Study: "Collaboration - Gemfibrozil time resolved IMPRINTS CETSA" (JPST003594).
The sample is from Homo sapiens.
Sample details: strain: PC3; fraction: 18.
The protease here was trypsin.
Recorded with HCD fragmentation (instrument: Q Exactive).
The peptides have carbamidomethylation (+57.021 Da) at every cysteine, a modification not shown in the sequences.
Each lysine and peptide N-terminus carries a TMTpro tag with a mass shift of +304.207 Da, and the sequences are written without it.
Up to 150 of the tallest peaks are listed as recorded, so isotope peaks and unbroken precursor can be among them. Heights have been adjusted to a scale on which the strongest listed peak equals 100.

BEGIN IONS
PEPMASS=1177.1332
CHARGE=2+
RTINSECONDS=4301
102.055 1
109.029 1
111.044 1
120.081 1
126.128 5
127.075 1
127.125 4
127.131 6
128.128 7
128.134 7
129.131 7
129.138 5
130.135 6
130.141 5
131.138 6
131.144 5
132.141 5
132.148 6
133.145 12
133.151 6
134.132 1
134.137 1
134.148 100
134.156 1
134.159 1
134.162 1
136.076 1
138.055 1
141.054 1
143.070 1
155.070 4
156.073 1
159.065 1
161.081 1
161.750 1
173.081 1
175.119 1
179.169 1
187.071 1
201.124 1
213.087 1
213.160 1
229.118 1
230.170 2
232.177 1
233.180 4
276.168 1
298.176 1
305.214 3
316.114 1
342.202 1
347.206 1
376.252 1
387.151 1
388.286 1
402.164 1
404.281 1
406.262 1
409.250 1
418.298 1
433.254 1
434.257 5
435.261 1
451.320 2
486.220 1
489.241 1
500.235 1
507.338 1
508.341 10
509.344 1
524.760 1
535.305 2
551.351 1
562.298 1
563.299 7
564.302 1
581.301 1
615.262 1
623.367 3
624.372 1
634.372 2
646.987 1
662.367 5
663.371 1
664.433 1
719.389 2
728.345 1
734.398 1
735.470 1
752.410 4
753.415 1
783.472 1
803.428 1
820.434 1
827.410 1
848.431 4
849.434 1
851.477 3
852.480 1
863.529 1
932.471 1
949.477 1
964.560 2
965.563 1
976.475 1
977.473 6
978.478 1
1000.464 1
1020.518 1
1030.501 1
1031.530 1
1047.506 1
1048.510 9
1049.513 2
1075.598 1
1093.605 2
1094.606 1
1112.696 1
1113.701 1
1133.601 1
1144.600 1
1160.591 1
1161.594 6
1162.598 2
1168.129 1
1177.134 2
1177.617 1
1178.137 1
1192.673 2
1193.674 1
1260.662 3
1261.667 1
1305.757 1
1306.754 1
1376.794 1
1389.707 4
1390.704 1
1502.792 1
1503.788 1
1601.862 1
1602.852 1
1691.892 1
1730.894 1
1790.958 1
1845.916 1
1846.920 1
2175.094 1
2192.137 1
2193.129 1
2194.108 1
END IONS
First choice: EEVGEEAIVELVEN(+0.98)GK
Confidence in the match: confident
Modified residues: deamidation on N14
Monoisotopic mass: 2352.2557 Da
Mass error: -1.7 ppm
Bond coverage: 15 of 15
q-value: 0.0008
Protein: Myosin-9 (MYH9, P35579)
Residues: 48-63
Protein's organism: Homo sapiens
Measured neutral mass: 2352.252 Da
Stretches of unproven order: none
Explained peaks:
451.320 → y1
508.341 → y2
623.367 → y3
752.410 → y4
851.477 → y5
964.560 → y6
1093.605 → y7
1192.673 → y8
1305.757 → y9
1376.794 → y10
1691.892 → y13
1790.958 → y14
434.257 → b1
563.299 → b2
662.367 → b3
719.389 → b4
848.431 → b5
977.473 → b6
1048.510 → b7
1161.594 → b8
1260.662 → b9
1389.707 → b10
1502.792 → b11
1601.862 → b12
1730.894 → b13
1845.916 → b14
734.398 → y4-H2O
1075.598 → y7-H2O
1030.501 → b7-H2O
406.262 → a1
535.305 → a2
634.372 → a3
820.434 → a5
949.477 → a6
1020.518 → a7
1133.601 → a8
1168.129 → parent-H2O++
1177.134 → parent++
187.071 → internal-GE
201.124 → internal-EV-CO
213.160 → internal-IV
229.118 → internal-EV
316.114 → internal-GEE
342.202 → internal-IVE
387.151 → internal-GEEA
102.055 → immonium E
305.214 → tag ion
126.128 → reporter
127.125 → reporter
127.131 → reporter
128.128 → reporter
128.134 → reporter
129.131 → reporter
129.138 → reporter
130.135 → reporter
130.141 → reporter
131.138 → reporter
131.144 → reporter
132.141 → reporter
132.148 → reporter
133.145 → reporter
133.151 → reporter
134.148 → reporter
134.156 → reporter
134.159 → reporter
435.261 → b1 isotope
509.344 → y2 isotope
564.302 → b2 isotope
624.372 → y3 isotope
663.371 → b3 isotope
753.415 → y4 isotope
849.434 → b5 isotope
852.480 → y5 isotope
965.563 → y6 isotope
978.478 → b6 isotope
1049.513 → b7 isotope
1094.606 → y7 isotope
1162.598 → b8 isotope
1193.674 → y8 isotope
1261.667 → b9 isotope
1306.754 → y9 isotope
1390.704 → b10 isotope
1503.788 → b11 isotope
1602.852 → b12 isotope
1846.920 → b14 isotope